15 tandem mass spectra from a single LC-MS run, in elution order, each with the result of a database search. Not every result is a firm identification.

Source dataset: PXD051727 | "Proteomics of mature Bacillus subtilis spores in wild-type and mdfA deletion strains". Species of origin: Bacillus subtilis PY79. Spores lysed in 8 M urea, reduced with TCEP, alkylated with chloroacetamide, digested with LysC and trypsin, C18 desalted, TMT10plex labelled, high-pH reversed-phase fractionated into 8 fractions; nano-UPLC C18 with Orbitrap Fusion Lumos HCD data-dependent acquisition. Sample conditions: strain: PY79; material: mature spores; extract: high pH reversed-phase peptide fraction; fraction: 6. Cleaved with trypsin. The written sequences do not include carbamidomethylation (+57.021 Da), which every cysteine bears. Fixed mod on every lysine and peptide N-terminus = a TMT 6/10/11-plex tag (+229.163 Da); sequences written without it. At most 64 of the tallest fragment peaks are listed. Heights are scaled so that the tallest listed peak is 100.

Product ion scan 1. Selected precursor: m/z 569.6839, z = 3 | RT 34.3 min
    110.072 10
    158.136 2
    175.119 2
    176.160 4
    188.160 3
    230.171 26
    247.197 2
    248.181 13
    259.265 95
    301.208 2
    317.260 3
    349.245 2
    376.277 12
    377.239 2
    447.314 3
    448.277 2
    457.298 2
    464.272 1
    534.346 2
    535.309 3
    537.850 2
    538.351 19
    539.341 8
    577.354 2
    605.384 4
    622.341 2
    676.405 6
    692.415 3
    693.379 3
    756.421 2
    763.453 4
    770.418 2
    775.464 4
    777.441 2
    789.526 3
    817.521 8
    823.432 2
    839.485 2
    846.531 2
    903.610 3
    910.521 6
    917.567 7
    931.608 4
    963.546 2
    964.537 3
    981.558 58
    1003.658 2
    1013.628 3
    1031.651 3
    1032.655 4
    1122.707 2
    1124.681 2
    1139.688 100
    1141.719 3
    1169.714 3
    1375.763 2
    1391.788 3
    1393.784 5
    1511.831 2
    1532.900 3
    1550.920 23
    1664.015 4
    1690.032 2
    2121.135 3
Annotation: 376.277 y_1 +K | 539.341 y_2 +Y | 676.405 y_3 +H | 777.441 y_4 +T | 817.521 b_3 +KTE | 1031.651 b_5 +LT | 789.526 a_3 | 1003.658 a_5 | 110.072 imm. H | 230.171 intact tag | 1032.655 b_5 13C
First choice: KTELTHYK
How sure: fairly confident

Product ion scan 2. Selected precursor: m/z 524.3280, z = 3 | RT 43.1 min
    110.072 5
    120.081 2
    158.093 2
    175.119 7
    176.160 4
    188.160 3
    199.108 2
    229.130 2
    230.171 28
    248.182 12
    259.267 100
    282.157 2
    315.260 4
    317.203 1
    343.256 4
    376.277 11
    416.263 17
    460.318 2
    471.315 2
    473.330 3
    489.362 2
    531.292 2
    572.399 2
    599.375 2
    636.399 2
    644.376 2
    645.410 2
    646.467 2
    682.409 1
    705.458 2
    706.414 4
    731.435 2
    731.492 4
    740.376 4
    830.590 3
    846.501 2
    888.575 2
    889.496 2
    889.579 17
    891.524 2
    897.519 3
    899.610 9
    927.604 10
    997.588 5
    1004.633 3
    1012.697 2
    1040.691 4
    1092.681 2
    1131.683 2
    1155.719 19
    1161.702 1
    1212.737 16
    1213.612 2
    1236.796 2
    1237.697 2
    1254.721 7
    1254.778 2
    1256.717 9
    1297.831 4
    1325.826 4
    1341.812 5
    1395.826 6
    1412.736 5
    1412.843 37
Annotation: 376.277 y_1 +K | 927.604 y_6 | 1040.691 y_7 +L | 1155.719 y_8 +D | 1254.778 y_9 +V | 317.203 b_1 +S | 416.263 b_2 +V | 531.292 b_3 +D | 644.376 b_4 +L | 1236.796 y_9-H2O | 230.171 intact tag
First choice: SVDLELPIVK
How sure: leaning

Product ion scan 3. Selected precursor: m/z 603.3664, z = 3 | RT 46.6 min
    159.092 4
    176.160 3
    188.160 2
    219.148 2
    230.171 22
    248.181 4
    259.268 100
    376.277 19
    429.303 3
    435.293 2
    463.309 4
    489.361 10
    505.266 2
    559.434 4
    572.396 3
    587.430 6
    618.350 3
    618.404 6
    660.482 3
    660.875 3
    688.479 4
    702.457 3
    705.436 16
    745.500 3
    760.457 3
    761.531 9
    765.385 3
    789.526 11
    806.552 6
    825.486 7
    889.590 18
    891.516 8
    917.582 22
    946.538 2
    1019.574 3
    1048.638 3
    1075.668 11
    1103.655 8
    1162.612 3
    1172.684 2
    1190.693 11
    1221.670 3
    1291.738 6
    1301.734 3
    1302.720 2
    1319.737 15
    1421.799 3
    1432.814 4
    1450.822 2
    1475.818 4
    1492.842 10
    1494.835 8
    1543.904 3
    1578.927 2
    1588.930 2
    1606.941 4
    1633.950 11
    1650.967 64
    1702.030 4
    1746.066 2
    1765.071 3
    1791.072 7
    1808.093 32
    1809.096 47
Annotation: 376.277 y_1 +K | 489.361 y_2 +I | 618.404 y_3 +E | 705.436 y_4 +S | 891.516 y_5 +W | 1019.574 y_6 +Q | 1221.670 y_8 +TT | 587.430 b_1 +K | 688.479 b_2 +T | 789.526 b_3 +T | 917.582 b_4 +Q | 1103.655 b_5 +W | 1190.693 b_6 +S | 1319.737 b_7 +E | 1432.814 b_8 +I | 1172.684 b_6-H2O | 1301.734 b_7-H2O | 1302.720 b_7-NH3 | 559.434 a_1 | 660.482 a_2 | 761.531 a_3 | 889.590 a_4 | 1075.668 a_5 | 1291.738 a_7 | 1808.093 precursor | 159.092 imm. W | 230.171 intact tag | 1809.096 precursor 13C
First choice: KTTQWSEIK
How sure: confident

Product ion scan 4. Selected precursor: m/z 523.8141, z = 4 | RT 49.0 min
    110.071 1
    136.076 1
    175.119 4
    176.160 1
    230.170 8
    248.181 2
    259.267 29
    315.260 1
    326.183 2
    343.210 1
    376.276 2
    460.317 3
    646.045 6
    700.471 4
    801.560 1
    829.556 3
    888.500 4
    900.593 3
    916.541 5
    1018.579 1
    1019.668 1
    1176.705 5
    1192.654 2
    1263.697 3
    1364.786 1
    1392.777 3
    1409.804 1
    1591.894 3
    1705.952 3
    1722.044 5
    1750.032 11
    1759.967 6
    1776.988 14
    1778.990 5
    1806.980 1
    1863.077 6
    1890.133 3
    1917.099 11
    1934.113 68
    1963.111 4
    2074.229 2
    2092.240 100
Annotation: 175.119 y_1 +R | 343.210 y_3 +PA | 700.471 y_4 +K | 916.541 y_6 +SE | 1192.654 y_8 +FE | 1263.697 y_9 +A | 829.556 b_3 +LKE | 900.593 b_4 +A | 1176.705 b_6 +FE | 1392.777 b_8 +SE | 1750.032 b_9 +K | 326.183 y_3-NH3 | 315.260 a_1 | 801.560 a_3 | 1364.786 a_8 | 1722.044 a_9 | 2092.240 precursor | 230.170 intact tag
First choice: LKEAFESEKPAR
How sure: fairly confident

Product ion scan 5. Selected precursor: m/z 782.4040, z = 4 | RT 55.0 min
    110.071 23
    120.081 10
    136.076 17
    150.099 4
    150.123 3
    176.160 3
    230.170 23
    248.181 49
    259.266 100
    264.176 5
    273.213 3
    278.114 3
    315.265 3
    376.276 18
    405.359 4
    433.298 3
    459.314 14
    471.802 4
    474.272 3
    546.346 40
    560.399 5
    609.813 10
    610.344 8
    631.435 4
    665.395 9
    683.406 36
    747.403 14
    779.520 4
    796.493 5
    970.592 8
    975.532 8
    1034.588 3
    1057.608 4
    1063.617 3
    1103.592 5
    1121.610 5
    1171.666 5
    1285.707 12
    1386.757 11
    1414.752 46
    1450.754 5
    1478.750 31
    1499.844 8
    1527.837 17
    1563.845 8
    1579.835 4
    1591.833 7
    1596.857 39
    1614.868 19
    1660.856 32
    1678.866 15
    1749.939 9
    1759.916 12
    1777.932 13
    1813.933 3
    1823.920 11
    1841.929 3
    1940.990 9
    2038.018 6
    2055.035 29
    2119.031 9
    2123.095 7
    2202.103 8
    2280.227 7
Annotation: 376.276 y_1 +K | 610.344 y_3 +SM[Oxidation] | 747.403 y_4 +H | 1034.588 b_4 | 1121.610 b_5 +S | 459.314 y_2-CH4SO | 546.346 y_3-CH4SO | 683.406 y_4-CH4SO | 796.493 y_5-CH4SO | 1057.608 y_7-CH4SO | 970.592 b_4-CH4SO | 1171.666 b_6-CH4SO | 110.071 imm. H | 120.081 imm. F | 136.076 imm. Y | 230.170 intact tag
First choice: M[Oxidation]KYHSNDEISYYNFLHSM[Oxidation]K
How sure: fairly confident

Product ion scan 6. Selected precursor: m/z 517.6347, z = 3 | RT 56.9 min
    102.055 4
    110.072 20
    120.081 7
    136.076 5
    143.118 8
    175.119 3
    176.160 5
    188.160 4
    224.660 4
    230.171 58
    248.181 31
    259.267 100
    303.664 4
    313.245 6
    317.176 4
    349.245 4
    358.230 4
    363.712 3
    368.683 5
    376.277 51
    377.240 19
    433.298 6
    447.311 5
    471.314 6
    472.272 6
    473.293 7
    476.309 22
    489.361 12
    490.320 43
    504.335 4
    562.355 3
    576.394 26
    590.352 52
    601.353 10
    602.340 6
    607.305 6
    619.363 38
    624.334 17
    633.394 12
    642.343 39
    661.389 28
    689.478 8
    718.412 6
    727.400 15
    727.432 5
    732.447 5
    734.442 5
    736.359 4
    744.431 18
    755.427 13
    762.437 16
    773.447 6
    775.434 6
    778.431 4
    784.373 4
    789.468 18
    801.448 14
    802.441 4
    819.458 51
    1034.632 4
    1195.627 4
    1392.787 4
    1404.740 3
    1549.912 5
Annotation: 376.277 y_1 +K | 490.320 y_2 +N | 619.363 y_3 +E | 732.447 y_4 +L | 789.468 y_5 +G | 377.240 b_1 +F | 476.309 b_2 +V | 590.352 b_3 +N | 661.389 b_4 +A | 762.437 b_5 +T | 819.458 b_6 +G | 473.293 y_2-NH3 | 601.353 y_3-H2O | 602.340 y_3-NH3 | 472.272 y_7-H2O²⁺ | 744.431 b_5-H2O | 801.448 b_6-H2O | 349.245 a_1 | 562.355 a_3 | 633.394 a_4 | 734.442 a_5 | 102.055 imm. E | 120.081 imm. F | 230.171 intact tag
First choice: FVNATGLENK
How sure: confident

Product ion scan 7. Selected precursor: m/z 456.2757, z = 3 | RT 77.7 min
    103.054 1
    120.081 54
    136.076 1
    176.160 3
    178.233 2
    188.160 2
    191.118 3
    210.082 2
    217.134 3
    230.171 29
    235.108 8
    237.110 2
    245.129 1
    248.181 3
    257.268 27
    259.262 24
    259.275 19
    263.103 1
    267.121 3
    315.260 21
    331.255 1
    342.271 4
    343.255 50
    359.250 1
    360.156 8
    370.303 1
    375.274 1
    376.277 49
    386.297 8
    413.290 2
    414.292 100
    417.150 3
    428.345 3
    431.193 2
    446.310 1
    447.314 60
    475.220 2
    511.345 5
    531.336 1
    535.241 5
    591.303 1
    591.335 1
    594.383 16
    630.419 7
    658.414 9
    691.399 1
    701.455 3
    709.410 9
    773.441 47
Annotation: 376.277 y_1 +K | 447.314 y_2 +A | 594.383 y_3 +F | 709.410 y_4 +D | 343.255 b_1 +I | 414.292 b_2 +A | 511.345 b_3 +P | 658.414 b_4 +F | 773.441 b_5 +D | 359.250 y_1-NH3 | 691.399 y_4-H2O | 315.260 a_1 | 386.297 a_2 | 630.419 a_4 | 217.134 int. PF-CO | 235.108 int. FD-CO | 245.129 int. PF | 263.103 int. FD | 360.156 int. PFD | 431.193 int. APFD | 120.081 imm. F | 230.171 intact tag
First choice: IAPFDFAK
How sure: confident

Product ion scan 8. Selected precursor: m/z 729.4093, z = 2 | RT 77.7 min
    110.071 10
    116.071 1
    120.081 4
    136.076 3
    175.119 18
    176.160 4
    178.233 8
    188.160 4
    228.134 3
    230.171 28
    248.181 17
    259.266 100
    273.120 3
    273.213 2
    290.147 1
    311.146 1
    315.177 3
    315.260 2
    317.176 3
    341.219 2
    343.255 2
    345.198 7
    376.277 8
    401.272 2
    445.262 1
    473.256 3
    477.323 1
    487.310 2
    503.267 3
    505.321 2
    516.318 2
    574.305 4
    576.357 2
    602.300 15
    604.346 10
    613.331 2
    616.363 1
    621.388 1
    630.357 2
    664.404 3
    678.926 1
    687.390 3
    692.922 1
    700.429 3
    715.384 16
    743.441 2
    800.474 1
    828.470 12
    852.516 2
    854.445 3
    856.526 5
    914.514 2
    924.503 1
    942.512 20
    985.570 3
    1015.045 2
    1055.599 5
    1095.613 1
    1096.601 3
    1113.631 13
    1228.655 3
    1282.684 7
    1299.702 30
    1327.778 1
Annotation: 175.119 y_1 +R | 290.147 y_2 +D | 516.318 y_4 +IL | 630.357 y_5 +N | 743.441 y_6 +L | 856.526 y_7 +L | 985.570 y_8 +E | 1113.631 y_9 +Q | 345.198 b_1 +D | 473.256 b_2 +Q | 602.300 b_3 +E | 715.384 b_4 +L | 828.470 b_5 +L | 942.512 b_6 +N | 1055.599 b_7 +I | 273.120 y_2-NH3 | 613.331 y_5-NH3 | 1095.613 y_9-H2O | 1096.601 y_9-NH3 | 924.503 b_6-H2O | 445.262 a_2 | 574.305 a_3 | 687.390 a_4 | 800.474 a_5 | 914.514 a_6 | 341.219 int. LLN | 230.171 intact tag
First choice: DQELLNILDR
How sure: confident

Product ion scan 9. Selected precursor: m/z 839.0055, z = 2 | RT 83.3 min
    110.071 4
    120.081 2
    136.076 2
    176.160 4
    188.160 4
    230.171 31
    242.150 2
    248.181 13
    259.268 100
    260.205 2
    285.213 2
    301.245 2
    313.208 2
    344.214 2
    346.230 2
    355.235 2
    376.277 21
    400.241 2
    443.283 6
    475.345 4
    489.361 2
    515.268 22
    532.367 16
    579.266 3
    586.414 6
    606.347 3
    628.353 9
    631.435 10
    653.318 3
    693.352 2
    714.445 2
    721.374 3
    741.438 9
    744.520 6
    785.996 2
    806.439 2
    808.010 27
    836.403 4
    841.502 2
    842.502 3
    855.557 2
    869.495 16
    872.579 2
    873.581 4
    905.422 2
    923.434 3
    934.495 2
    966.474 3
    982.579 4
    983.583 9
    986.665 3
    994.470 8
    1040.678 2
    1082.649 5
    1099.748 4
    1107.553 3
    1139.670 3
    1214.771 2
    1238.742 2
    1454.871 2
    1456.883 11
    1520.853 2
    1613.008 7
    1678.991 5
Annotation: 376.277 y_1 +K | 475.345 y_2 +V | 532.367 y_3 +G | 631.435 y_4 +V | 744.520 y_5 +I | 872.579 y_6 +Q | 579.266 b_3 +M[Oxidation]SD | 855.557 y_6-NH3 | 400.241 b_2-CH4SO | 515.268 b_3-CH4SO | 628.353 b_4-CH4SO | 741.438 b_5-CH4SO | 869.495 b_6-CH4SO | 982.579 b_7-CH4SO | 230.171 intact tag
First choice: M[Oxidation]SDLLQIVGVK
How sure: fairly confident

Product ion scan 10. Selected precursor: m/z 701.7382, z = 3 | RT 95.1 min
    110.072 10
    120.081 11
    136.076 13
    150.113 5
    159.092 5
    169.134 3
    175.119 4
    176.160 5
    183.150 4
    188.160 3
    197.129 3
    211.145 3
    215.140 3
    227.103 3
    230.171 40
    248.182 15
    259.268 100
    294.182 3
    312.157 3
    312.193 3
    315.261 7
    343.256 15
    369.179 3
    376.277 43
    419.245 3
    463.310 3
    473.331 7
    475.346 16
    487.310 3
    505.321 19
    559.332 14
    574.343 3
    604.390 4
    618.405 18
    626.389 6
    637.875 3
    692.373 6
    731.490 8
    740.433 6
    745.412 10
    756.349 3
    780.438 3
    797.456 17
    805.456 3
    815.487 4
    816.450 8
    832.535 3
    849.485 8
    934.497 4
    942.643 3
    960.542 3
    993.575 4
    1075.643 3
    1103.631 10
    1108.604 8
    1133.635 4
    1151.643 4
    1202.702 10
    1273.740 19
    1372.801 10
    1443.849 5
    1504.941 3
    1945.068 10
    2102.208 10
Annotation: 376.277 y_1 +K | 505.321 y_2 +E | 618.405 y_3 +L | 731.490 y_4 +L | 832.535 y_5 +T | 343.256 b_1 +I | 626.389 b_3 +PW | 740.433 b_4 +N | 797.456 b_5 +G | 993.575 b_7 +PV | 1108.604 b_8 +D | 487.310 y_2-H2O | 315.261 a_1 | 312.157 int. PVD | 369.179 int. GPVD | 136.076 imm. Y | 159.092 imm. W | 230.171 intact tag
First choice: IPWNGPVDYTLLEK
How sure: fairly confident

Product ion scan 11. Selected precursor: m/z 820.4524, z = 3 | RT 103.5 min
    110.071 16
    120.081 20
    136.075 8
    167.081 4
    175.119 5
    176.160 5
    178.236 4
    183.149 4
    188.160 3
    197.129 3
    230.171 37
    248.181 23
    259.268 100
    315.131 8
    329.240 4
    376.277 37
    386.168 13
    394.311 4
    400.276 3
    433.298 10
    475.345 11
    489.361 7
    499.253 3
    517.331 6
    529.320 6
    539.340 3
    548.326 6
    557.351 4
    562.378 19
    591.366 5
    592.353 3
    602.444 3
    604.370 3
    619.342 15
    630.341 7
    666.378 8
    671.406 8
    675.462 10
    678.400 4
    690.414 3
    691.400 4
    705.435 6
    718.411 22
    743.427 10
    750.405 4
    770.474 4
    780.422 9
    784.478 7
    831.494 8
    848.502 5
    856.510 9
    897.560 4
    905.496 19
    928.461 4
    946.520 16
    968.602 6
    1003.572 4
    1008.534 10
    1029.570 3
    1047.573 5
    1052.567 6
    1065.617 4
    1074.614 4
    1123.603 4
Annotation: 376.277 y_1 +K | 475.345 y_2 +V | 562.378 y_3 +S | 675.462 y_4 +I | 1065.617 y_7 +ENF | 619.342 b_4 | 718.411 b_5 +V | 831.494 b_6 +L | 946.520 b_7 +D | 1047.573 b_8 +T | 690.414 a_5 | 120.081 imm. F | 230.171 intact tag
First choice: FGGQVLDTM[Oxidation]SIENFISVK
How sure: fairly confident

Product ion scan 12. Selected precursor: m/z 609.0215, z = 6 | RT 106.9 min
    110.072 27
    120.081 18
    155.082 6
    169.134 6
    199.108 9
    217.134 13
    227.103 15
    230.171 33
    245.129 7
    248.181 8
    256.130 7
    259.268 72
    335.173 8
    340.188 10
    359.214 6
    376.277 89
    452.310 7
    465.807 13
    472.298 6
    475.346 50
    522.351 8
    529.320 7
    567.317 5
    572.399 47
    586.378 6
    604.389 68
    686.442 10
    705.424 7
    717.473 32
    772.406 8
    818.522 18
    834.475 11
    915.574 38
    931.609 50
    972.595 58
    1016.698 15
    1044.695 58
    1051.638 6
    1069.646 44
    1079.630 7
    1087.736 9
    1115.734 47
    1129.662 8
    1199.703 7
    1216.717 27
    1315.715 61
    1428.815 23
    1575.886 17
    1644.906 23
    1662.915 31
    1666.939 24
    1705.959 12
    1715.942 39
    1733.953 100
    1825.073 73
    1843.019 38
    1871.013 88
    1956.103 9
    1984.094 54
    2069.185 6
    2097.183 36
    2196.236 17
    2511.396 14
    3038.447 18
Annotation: 376.277 y_1 +K | 475.346 y_2 +V | 572.399 y_3 +P | 686.442 y_4 +N | 359.214 b_1 +E | 472.298 b_2 +L | 529.320 b_3 +G | 772.406 b_5 +QD | 1129.662 b_6 +K | 1428.815 b_9 +ADI | 1575.886 b_10 +F | 1662.915 b_11 +S | 1733.953 b_12 +A | 1871.013 b_13 +H | 1984.094 b_14 +L | 2097.183 b_15 +L | 2196.236 b_16 +V | 2511.396 b_19 +LSD | 1644.906 b_11-H2O | 1715.942 b_12-H2O | 1705.959 a_12 | 1843.019 a_13 | 1956.103 a_14 | 2069.185 a_15 | 199.108 int. PE-CO | 227.103 int. PE | 340.188 int. PEL | 567.317 int. PELLN | 110.072 imm. H | 120.081 imm. F | 230.171 intact tag
First choice: ELGQDKADIFSAHLLVLSDPELLNPVK
How sure: confident

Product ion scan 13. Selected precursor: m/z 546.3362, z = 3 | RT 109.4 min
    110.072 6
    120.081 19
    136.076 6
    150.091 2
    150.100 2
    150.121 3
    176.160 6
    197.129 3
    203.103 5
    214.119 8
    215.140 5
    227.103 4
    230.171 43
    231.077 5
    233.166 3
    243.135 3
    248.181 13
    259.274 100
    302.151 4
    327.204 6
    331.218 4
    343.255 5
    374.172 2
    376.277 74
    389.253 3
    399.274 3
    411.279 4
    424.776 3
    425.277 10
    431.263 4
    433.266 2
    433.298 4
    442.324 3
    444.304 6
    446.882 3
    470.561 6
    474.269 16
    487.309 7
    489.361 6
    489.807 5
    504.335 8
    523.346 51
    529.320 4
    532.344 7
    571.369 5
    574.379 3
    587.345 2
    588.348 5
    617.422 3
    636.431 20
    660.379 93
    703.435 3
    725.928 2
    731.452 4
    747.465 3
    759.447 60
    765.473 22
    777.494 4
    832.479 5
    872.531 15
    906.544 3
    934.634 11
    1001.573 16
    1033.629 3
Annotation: 376.277 y_1 +K | 523.346 y_2 +F | 636.431 y_3 +L | 765.473 y_4 +E | 331.218 b_1 +T | 444.304 b_2 +I | 660.379 b_4 +TD | 759.447 b_5 +V | 872.531 b_6 +I | 1001.573 b_7 +E | 747.465 y_4-H2O | 588.348 y_8-H2O²⁺ | 731.452 a_5 | 197.129 int. IT-H2O | 215.140 int. IT | 243.135 int. IE | 120.081 imm. F | 230.171 intact tag
First choice: TITDVIELFK
How sure: confident

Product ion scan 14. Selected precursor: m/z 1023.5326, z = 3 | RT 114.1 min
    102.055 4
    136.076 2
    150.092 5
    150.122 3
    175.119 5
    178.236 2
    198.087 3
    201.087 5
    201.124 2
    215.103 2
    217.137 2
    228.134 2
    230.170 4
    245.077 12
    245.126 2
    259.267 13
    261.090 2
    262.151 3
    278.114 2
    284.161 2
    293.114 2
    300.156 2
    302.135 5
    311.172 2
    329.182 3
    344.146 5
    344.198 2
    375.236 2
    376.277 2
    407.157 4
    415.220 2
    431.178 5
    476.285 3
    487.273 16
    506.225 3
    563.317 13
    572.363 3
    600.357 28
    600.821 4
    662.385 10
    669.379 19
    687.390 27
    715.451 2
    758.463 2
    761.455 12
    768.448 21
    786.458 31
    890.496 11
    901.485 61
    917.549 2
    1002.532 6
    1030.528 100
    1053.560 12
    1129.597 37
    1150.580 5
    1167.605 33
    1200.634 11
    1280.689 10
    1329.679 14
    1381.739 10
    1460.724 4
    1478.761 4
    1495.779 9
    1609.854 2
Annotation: 175.119 y_1 +R | 262.151 y_2 +S | 375.236 y_3 +L | 476.285 y_4 +T | 563.317 y_5 +S | 662.385 y_6 +V | 761.455 y_7 +V | 890.496 y_8 +E | 1053.560 y_9 +Y | 1167.605 y_10 +N | 1280.689 y_11 +I | 1381.739 y_12 +T | 1495.779 y_13 +N | 487.273 b_3 +GAE | 600.357 b_4 +I | 687.390 b_5 +S | 786.458 b_6 +V | 901.485 b_7 +D | 1030.528 b_8 +E | 1129.597 b_9 +V | 1200.634 b_10 +A | 1329.679 b_11 +E | 1460.724 b_12 +M | 245.126 y_2-NH3 | 1150.580 y_10-NH3 | 1478.761 y_13-NH3 | 669.379 b_5-H2O | 768.448 b_6-H2O | 572.363 a_4 | 758.463 a_6 | 1002.532 a_8 | 201.087 int. AE | 201.124 int. IS | 215.103 int. VD | 228.134 int. LN | 245.077 int. DE | 261.090 int. EM | 278.114 int. NY | 293.114 int. YE | 300.156 int. EVA | 302.135 int. SVD | 311.172 int. LNT-H2O | 329.182 int. LNT | 344.146 int. VDE | 407.157 int. NYE | 415.220 int. ISVD | 431.178 int. SVDE | 506.225 int. NYEV | 102.055 imm. E | 136.076 imm. Y | 230.170 intact tag
First choice: GAEISVDEVAEMLNTINYEVVSTLSR
How sure: fairly confident

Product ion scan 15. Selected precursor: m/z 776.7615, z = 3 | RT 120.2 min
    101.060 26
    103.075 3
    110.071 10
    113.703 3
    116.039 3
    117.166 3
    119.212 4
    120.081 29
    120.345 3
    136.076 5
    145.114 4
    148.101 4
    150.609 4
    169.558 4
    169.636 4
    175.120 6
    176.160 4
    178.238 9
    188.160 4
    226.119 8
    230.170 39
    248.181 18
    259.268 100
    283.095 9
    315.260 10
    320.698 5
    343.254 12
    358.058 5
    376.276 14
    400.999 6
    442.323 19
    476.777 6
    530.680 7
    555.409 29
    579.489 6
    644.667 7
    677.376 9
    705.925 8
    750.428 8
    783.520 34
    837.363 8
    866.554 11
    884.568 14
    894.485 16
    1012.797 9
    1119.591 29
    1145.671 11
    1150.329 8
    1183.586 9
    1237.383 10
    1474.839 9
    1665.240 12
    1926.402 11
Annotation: 175.120 y_1 +R | 1183.586 y_10 | 343.254 b_1 +I | 442.323 b_2 +V | 555.409 b_3 +I | 783.520 b_5 +LD | 884.568 b_6 +T | 1145.671 b_8 +FN | 750.428 y_6-CH4SO | 894.485 y_8-CH4SO | 1119.591 y_10-CH4SO | 866.554 b_6-H2O | 315.260 a_1 | 110.071 imm. H | 120.081 imm. F | 230.170 intact tag
First choice: IVILDTFNPQGSHLEIM[Oxidation]R
How sure: fairly confident